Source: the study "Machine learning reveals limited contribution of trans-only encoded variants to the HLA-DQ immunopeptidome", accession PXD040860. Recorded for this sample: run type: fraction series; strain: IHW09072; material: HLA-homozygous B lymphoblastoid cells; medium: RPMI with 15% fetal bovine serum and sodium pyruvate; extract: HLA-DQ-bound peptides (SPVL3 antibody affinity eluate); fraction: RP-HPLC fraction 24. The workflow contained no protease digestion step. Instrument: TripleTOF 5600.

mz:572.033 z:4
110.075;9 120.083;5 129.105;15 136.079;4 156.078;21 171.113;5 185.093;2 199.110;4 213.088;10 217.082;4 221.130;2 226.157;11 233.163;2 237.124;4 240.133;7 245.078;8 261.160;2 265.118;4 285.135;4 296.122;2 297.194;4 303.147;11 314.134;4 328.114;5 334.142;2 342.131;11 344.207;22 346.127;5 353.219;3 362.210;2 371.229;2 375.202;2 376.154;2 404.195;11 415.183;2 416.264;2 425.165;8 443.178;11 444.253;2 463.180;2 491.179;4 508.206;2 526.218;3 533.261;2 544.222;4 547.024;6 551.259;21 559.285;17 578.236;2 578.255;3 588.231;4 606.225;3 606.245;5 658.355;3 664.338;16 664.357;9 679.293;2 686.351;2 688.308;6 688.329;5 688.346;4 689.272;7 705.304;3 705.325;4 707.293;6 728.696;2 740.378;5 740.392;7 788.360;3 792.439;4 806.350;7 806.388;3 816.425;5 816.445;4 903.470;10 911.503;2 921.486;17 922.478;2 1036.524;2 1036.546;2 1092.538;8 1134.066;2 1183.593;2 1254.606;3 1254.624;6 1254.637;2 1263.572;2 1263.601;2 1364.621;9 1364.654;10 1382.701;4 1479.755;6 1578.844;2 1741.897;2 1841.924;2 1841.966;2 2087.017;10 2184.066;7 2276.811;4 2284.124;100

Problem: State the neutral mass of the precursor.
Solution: 2284.103 Da, from (m/z − 1.00728) × 4.

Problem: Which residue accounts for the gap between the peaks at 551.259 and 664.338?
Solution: The observed gap, 113.079, agrees with the residue mass of leucine or isoleucine (L/I), 113.084.

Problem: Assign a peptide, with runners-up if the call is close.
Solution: TPDETYVPKAFDEKLFTFH
Assignment confidence: secure, 99%

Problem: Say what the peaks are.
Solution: [(156.078, "y1"), (303.147, "y2"), (404.195, "y3"), (551.259, "y4"), (664.338, "y5"), (792.439, "y6"), (921.486, "y7"), (1036.524, "y8"), (1183.593, "y9"), (1254.624, "y10"), (1382.701, "y11"), (1479.755, "y12"), (740.392, "y12 2+"), (1578.844, "y13"), (1741.897, "y14"), (2087.017, "y17"), (2184.066, "y18"), (1092.538, "y18 2+"), (728.696, "y18 3+"), (199.110, "b2"), (314.134, "b3"), (443.178, "b4"), (544.222, "b5"), (707.293, "b6"), (806.350, "b7"), (1364.621, "b12"), (285.135, "y2-H2O"), (533.261, "y4-H2O"), (903.470, "y7-H2O"), (296.122, "b3-H2O"), (425.165, "b4-H2O"), (526.218, "b5-H2O"), (689.272, "b6-H2O"), (788.360, "b7-H2O"), (171.113, "a2"), (415.183, "a4"), (679.293, "a6"), (185.093, "internal PD-CO"), (213.088, "internal PD"), (217.082, "internal DE-CO"), (226.157, "internal PK"), (233.163, "internal LF-CO"), (237.124, "internal TY-CO"), (245.078, "internal DE"), (261.160, "internal LF"), (265.118, "internal TY"), (297.194, "internal PKA"), (328.114, "internal DET-H2O"), (334.142, "internal AFD"), (342.131, "internal PDE"), (346.127, "internal DET"), (353.219, "internal EKL-H2O"), (362.210, "internal LFT"), (371.229, "internal EKL"), (463.180, "internal AFDE"), (559.285, "internal PKAFD"), (606.245, "internal PDETY"), (688.329, "internal PKAFDE"), (705.304, "internal PDETYV"), (120.083, "Imm-F"), (922.478, "y7 M+1")]

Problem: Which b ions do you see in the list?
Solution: b2, b3, b4, b5, b6, b7 and b12.

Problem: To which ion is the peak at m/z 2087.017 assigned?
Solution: The peak at m/z 2087.017 is the ion y17, which here means the last 17 residues (DETYVPKAFDEKLFTFH), charge 1+.

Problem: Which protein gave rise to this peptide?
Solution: Albumin (ALB, P02769, Bos taurus), residues 515 to 533.